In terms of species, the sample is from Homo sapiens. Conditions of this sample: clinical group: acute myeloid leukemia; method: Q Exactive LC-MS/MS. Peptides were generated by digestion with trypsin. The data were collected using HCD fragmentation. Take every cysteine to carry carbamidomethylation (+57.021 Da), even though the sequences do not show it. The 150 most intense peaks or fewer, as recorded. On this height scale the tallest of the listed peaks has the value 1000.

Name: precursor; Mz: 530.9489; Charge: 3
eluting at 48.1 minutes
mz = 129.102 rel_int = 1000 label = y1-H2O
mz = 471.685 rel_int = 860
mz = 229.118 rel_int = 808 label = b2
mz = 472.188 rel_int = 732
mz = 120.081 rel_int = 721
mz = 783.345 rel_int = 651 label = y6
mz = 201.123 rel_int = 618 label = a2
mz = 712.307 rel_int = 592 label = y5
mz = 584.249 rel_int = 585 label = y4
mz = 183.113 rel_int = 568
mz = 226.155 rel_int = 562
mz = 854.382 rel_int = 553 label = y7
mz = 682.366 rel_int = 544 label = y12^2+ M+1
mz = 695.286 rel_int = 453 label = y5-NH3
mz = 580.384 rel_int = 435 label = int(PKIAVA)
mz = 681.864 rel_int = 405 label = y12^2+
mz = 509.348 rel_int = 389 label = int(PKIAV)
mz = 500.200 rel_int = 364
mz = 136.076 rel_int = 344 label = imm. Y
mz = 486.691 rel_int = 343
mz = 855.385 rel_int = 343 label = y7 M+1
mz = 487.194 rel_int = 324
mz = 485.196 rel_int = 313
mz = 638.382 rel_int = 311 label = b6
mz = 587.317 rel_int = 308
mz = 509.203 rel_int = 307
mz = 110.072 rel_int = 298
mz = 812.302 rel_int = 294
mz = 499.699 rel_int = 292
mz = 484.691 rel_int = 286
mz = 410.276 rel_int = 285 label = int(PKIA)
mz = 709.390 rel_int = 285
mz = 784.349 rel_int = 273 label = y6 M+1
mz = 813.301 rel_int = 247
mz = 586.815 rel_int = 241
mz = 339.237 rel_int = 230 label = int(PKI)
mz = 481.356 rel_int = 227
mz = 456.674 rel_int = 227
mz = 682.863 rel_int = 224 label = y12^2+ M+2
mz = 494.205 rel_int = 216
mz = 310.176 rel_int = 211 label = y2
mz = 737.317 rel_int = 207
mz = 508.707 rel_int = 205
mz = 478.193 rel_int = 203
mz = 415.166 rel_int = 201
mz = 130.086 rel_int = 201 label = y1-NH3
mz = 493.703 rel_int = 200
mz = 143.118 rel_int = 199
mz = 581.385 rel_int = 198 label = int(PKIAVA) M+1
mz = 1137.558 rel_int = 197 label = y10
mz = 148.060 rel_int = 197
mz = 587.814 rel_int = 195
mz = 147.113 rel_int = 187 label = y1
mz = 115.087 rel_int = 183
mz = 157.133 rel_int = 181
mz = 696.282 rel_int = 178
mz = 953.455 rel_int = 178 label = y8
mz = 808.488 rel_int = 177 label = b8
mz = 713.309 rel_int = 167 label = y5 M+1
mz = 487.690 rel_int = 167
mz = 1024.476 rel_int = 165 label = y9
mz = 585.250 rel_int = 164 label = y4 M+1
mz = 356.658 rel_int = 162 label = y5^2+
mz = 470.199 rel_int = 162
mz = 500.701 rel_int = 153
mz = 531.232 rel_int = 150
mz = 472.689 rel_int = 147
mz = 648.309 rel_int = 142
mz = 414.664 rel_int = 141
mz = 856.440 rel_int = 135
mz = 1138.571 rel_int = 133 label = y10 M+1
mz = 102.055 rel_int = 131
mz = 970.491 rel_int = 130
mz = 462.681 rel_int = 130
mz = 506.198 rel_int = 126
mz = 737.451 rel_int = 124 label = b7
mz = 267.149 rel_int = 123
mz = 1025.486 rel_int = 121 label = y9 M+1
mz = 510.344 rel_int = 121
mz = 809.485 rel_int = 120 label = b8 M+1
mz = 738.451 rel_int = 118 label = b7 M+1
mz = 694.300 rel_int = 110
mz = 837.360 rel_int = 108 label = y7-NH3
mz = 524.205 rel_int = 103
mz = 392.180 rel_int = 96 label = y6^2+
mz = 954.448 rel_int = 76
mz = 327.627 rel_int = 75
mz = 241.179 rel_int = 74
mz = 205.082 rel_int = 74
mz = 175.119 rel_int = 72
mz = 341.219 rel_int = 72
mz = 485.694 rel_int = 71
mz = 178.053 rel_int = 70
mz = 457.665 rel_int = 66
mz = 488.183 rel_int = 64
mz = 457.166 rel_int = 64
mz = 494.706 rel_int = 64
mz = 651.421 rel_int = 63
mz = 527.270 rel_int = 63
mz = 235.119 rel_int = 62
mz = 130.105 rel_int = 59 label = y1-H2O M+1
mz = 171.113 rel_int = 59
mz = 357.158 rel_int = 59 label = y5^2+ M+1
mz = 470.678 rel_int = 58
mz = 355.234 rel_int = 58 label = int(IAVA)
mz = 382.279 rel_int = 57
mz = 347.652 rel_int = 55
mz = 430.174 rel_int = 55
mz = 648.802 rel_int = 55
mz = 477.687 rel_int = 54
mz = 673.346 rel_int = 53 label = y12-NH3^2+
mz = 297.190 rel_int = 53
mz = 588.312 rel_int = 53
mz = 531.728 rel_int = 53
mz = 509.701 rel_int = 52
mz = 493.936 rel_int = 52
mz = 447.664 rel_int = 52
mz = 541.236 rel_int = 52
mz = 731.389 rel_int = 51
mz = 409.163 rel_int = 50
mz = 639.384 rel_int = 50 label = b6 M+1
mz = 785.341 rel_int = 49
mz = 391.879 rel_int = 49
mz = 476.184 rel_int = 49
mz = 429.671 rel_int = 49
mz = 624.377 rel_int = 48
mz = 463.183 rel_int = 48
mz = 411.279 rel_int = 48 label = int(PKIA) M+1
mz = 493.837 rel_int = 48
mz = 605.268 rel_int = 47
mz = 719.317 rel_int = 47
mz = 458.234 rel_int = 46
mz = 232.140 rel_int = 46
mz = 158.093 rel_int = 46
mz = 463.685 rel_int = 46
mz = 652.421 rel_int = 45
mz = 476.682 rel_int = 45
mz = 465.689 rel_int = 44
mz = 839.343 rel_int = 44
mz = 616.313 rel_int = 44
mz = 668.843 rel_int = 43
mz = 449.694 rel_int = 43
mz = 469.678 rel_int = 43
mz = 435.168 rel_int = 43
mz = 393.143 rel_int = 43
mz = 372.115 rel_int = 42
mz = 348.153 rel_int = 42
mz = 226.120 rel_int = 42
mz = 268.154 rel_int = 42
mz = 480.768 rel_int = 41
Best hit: LDPKIAVAAQNCYK
Certainty: 99%
Next best: none in contention
Modified residues: only the fixed ones
Elemental formula: C70H115N19O21S
Monoisotopic mass: 1589.8236 Da
Precursor mass error: +0.8 ppm
Bond coverage: 10 of 13